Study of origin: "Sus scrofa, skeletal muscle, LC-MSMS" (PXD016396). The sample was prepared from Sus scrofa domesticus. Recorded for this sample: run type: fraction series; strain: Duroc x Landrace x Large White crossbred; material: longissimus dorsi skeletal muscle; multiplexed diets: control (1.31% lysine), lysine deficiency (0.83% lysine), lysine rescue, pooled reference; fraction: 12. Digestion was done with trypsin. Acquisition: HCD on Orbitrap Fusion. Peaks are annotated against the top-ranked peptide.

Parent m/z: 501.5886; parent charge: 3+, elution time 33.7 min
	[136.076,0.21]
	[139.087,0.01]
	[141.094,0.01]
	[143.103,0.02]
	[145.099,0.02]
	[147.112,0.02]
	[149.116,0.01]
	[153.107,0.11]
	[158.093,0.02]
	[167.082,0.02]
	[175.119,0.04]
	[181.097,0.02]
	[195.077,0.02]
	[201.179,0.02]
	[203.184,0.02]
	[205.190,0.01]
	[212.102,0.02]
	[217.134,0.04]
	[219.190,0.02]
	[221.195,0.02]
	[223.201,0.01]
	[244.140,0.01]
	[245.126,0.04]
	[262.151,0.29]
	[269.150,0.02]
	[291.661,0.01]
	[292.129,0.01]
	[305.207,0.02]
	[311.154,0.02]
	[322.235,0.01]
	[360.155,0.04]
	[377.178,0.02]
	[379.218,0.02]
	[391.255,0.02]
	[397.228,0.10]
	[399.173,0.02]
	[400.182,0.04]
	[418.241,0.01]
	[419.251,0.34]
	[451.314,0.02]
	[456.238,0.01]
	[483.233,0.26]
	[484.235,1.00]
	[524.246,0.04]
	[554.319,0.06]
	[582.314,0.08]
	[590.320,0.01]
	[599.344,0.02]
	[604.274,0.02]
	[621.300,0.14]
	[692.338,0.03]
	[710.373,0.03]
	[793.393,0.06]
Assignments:
175.119: y1
262.151: y2
377.178: y3
524.246: y4
621.300: y5
311.154: y5^2
692.338: y6
582.314: b2
710.373: b3
158.093: y1-NH3
244.140: y2-H2O
245.126: y2-NH3
360.155: y3-NH3
604.274: y5-NH3
554.319: a2
292.129: internal-YQ
136.076: Imm-Y
Putative peptide: [iTRAQ8plex]-NYQTAPFDSR (0.99)
Modifications: an iTRAQ 8-plex tag on the N-terminus | Molecular formula: C59[13C]7H99N18[15N]O21 | Matched intensity: 32% | Cleavages seen: 8 of 9 | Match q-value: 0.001